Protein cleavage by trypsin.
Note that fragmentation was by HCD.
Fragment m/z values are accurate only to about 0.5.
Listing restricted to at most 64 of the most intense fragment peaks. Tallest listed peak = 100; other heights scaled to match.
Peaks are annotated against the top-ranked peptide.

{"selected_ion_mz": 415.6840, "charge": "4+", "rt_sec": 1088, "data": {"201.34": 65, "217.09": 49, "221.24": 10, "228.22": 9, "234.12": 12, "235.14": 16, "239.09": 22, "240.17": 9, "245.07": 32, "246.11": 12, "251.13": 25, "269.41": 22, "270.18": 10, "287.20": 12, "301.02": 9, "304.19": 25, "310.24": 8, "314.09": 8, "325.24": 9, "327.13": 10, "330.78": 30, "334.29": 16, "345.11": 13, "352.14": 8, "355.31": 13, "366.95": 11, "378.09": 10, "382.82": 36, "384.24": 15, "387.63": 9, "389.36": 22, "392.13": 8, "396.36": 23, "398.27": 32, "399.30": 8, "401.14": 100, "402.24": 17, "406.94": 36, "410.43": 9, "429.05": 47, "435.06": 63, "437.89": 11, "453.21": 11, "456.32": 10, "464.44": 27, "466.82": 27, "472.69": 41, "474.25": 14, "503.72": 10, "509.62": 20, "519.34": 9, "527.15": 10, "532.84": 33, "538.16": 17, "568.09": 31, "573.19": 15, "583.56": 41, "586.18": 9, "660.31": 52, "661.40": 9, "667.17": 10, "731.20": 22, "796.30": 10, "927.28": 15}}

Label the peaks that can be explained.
{"401.14": "y3", "201.34": "y3²⁺", "435.06": "y10³⁺", "217.09": "a2", "583.56": "y9²⁺", "472.69": "y11³⁺", "532.84": "y8²⁺", "245.07": "b2", "464.44": "y7²⁺", "304.19": "y2", "402.24": "y3+i", "538.16": "y4", "334.29": "y5²⁺", "927.28": "y7", "667.17": "y5", "796.30": "y6"}

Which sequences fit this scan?
#1 DELHTHMEEHPER - 99%

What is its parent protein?
Putative cysteine ligase BshC (bshC, P55342), residues 314 to 326.

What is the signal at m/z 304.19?
That peak, m/z 304.19, is y2: the last 2 residues (ER), charge 1+.